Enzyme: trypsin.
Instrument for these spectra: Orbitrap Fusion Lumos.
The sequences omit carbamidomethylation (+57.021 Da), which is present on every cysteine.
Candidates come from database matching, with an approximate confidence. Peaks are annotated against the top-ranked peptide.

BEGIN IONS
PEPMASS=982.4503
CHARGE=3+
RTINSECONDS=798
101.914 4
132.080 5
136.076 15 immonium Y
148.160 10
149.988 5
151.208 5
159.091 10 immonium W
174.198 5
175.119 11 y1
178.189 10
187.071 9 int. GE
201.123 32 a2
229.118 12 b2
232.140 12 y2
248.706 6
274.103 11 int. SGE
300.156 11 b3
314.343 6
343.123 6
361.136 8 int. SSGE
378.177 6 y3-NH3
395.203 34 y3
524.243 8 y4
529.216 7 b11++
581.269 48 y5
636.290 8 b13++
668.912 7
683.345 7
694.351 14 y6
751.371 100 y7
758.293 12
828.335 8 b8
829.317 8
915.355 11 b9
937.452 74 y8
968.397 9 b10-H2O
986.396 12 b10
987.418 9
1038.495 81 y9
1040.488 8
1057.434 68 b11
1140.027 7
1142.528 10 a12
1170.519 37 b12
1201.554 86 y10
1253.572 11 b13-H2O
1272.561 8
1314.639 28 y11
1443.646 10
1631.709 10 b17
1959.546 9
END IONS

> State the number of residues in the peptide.
It contains 28 residues.

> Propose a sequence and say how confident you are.
- DIACGSSHSAALTSSGELYTWGLGEYGR	99%

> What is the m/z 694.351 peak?
m/z: 694.351 | Ion: y6 | Description: the last 6 residues (LGEYGR), charge 1+

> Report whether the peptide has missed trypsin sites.
Count: 0.

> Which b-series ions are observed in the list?
b2, b3, b8, b9, b10, b11, b12, b13 and b17.